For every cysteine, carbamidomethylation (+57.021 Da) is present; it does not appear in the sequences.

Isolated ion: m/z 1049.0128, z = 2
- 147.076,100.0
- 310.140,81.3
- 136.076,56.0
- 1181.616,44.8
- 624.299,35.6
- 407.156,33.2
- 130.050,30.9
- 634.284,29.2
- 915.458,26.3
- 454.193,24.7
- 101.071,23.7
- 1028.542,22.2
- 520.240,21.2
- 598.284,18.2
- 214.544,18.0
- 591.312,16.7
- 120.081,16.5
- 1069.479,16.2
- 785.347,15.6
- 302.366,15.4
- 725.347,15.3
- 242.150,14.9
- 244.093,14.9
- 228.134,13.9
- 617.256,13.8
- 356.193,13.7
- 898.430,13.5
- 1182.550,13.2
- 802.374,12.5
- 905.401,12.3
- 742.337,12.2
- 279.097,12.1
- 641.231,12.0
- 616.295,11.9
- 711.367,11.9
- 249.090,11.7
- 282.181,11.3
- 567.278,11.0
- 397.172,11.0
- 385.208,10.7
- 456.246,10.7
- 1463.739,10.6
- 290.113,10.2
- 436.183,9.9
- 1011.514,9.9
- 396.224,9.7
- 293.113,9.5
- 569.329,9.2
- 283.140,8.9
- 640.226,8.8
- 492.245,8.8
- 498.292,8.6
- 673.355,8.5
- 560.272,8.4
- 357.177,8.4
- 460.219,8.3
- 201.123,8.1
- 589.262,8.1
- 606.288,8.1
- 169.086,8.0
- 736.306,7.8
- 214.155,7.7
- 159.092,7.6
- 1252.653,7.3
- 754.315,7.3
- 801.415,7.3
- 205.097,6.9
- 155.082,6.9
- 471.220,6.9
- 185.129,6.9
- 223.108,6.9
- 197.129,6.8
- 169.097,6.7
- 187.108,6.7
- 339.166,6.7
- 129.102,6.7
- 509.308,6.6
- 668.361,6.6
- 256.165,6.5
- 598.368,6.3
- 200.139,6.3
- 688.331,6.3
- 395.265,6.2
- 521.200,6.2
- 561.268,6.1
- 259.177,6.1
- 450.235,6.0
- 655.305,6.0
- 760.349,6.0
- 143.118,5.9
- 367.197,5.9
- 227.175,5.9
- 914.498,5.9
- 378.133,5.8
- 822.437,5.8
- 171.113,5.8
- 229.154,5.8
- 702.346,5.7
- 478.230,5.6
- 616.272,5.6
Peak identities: y1 (147.076), y2 (310.140), imm Y (136.076), y6 (624.299), b3 (407.156), y1-NH3 (130.050), b5 (634.284), b8 (915.458), y4 (454.193), imm Q (101.071), b9 (1028.542), b4 (520.240), y11 (1069.479), b7-NH3 (785.347), y7 (725.347), int. QL (242.150), int. DQ (244.093), int. LN (228.134), b5-NH3 (617.256), int. QLN (356.193), b8-NH3 (898.430), b7 (802.374), b2 (279.097), int. PAL (282.181), y5 (567.278), y3 (397.172), y15 (1463.739), y4-H2O (436.183), b9-NH3 (1011.514), int. LNPA (396.224), y2-NH3 (293.113), int. NPA (283.140), a4 (492.245), int. DQL (357.177), y6-H2O (606.288), int. QL-CO (214.155), int. DQLN (471.220), int. AL (185.129), int. PA (169.097), int. LN-CO (200.139), int. PALL (395.265), int. LG-CO (143.118), int. LL (227.175), int. LG (171.113), b5-H2O (616.272)
Ranking:
- YDQLNPALLGTDATGLGSYQ (0.99)
Bond coverage: 14 of 19; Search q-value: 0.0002; Precursor neutral mass: 2096.011 Da; Peptide ends: one end was not made by the enzyme; Order not fixed by the main ion series: Y1-D2, P6-A7, G10-A13

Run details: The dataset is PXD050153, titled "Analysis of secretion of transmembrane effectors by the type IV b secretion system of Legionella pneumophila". Derived from Legionella pneumophila. Sucrose gradient membrane fractionation into 12 fractions, optional 8 M urea extraction, SDS-PAGE, in-gel trypsin/chymotrypsin digestion; Easy-nLC 1200 reversed phase 57 or 87 min gradient, Q Exactive HF data-dependent HCD. Digest: trypsin. Precursors were fragmented using HCD.